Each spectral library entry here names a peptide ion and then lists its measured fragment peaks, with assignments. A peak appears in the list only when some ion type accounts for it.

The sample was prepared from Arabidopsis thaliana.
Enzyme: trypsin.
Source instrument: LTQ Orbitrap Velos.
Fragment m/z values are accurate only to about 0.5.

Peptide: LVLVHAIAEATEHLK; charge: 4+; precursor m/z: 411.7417
  185.15=88 <a2>
  213.14=74 <b2>
  449.93=25 <y8 2+>
  472.11=138 <y13-H2O 3+>
  478.15=1000 <y13 3+>
  511.13=205 <y14 3+>
  534.37=29 <a5>
  542.03=35 <y10 2+>
  610.51=129 <y11 2+>
  627.45=38 <y5>
  628.50=12 <y5 M+1>
  659.82=45 <y12 2+>
Reliability: 0.99

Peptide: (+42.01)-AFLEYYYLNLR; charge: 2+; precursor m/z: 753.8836
  374.22=339 <b3>
  402.29=351 <y3>
  503.35=348 <b4>
  515.33=697 <y4>
  648.44=162 <b5-H2O>
  666.29=443 <b5>
  667.33=154 <b5 M+1>
  678.41=653 <y5>
  679.50=208 <y5 M+1>
  697.53=607 <y10 2+>
  744.87=546 <precursor-H2O 2+>
  829.46=391 <b6>
  830.50=143 <b6 M+1>
  841.52=976 <y6>
  842.56=376 <y6 M+1>
  992.52=401 <b7>
  993.57=133 <b7 M+1>
  1004.60=1000 <y7>
  1005.59=497 <y7 M+1>
  1105.58=233 <b8>
  1106.60=199 <b8 M+1>
  1133.63=558 <y8>
  1134.73=350 <y8 M+1>
  1229.61=214 <y9-NH3>
  1246.71=182 <y9>
Reliability: 0.90